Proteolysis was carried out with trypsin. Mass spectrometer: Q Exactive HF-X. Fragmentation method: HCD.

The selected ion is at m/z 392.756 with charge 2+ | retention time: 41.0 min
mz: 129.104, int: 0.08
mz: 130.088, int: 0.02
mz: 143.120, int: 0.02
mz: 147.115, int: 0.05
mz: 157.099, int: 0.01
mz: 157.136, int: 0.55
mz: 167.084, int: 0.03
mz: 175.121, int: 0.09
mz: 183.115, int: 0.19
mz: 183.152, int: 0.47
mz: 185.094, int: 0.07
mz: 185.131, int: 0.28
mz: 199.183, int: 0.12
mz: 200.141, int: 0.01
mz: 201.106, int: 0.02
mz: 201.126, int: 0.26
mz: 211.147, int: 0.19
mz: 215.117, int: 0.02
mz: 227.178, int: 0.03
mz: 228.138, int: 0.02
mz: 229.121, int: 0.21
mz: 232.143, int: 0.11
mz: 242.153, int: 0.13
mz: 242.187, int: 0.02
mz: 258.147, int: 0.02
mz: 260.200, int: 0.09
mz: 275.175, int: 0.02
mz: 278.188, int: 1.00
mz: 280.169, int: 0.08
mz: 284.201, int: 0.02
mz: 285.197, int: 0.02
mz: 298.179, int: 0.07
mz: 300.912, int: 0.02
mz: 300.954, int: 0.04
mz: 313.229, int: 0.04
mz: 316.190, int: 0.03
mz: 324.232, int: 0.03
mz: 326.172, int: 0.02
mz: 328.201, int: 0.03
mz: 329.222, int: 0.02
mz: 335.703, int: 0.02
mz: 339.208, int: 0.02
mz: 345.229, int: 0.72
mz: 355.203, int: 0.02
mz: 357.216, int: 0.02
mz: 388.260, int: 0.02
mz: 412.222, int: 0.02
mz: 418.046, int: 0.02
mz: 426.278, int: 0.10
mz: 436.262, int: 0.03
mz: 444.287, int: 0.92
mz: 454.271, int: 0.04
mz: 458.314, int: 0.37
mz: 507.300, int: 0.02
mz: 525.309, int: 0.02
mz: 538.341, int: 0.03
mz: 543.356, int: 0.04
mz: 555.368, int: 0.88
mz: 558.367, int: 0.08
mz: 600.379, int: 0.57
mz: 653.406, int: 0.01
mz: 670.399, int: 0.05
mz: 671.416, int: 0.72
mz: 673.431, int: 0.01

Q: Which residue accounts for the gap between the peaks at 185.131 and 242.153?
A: It works out to 57.022, which fits glycine (G) (residue mass 57.021).

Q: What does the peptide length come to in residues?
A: 8 residues in total.

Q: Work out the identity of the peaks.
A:
  147.115 y1 +K
  260.200 y2 +L
  444.287 y4 +PS
  543.356 y5 +V
  600.379 y6 +G
  671.416 y7 +A
  185.131 b2 +IA
  242.153 b3 +G
  525.309 b6 +VPS
  129.104 y1-H2O
  130.088 y1-NH3
  242.187 y2-H2O
  329.222 y3-H2O
  426.278 y4-H2O
  653.406 y7-H2O
  507.300 b6-H2O
  157.136 a2
  228.138 int. AGV
  280.169 int. PSL-H2O
  298.179 int. PSL

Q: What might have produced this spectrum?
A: IAGVPSLK (confidence 0.99)

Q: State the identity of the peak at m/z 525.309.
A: The ion observed at m/z 525.309 is b6. It represents the first 6 residues (IAGVPS), charge 1+.

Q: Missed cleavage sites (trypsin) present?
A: None.